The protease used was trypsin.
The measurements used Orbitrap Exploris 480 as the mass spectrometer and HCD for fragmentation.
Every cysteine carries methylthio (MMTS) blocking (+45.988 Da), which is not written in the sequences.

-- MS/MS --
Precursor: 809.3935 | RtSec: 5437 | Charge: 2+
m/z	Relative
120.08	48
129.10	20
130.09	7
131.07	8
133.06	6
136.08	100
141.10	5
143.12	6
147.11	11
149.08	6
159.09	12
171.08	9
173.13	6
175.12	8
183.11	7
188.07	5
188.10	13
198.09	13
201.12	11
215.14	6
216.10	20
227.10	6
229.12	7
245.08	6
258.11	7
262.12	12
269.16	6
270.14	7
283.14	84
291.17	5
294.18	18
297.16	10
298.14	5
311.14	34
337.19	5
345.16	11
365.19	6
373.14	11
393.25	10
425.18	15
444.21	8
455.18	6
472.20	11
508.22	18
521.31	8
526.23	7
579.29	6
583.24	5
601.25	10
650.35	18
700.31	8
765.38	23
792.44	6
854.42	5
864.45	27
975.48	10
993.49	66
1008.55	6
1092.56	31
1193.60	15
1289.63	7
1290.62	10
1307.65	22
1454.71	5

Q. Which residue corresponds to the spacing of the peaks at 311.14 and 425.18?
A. Gap: 114.04 | Match: asparagine (N) | Residue mass: 114.04

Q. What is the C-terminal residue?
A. K, that is, lysine.

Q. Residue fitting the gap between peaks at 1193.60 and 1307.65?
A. They sit 114.05 apart, and that matches asparagine (N) (residue mass 114.04).

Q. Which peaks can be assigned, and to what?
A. y1 = 147.11; y2 = 294.18; y3 = 393.25; y4 = 521.31; y5 = 650.35; y6 = 765.38; y7 = 864.45; y8 = 993.49; y9 = 1092.56; y10 = 1193.60; y11 = 1307.65; y12 = 1454.71; b2 = 311.14; b3 = 425.18; b4 = 526.23; y1-H2O = 129.10; y1-NH3 = 130.09; y8-H2O = 975.48; y11-H2O = 1289.63; y11-NH3 = 1290.62; b4-H2O = 508.22; a2 = 283.14; int TV-CO = 173.13; int TV-H2O = 183.11; int NT-CO = 188.10; int NT-H2O = 198.09; int TV = 201.12; int NT = 216.10; int VE = 229.12; int DE = 245.08; int EQ = 258.11; int FN = 262.12; int DEQ = 373.14; int NTVE = 444.21; int VDEQ = 472.20; Imm-F = 120.08; Imm-Y = 136.08

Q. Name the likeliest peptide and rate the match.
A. YFNTVEVDEQVFK
Conf.: 0.99

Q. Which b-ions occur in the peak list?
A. b2, b3 and b4.

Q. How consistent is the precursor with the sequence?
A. With a calculated m/z of 809.3934, the error comes to +0.1 ppm.

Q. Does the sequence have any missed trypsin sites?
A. None present.

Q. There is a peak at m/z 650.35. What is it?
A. The peak at m/z 650.35 comes from y5, that is, the last 5 residues (EQVFK), charge 1+.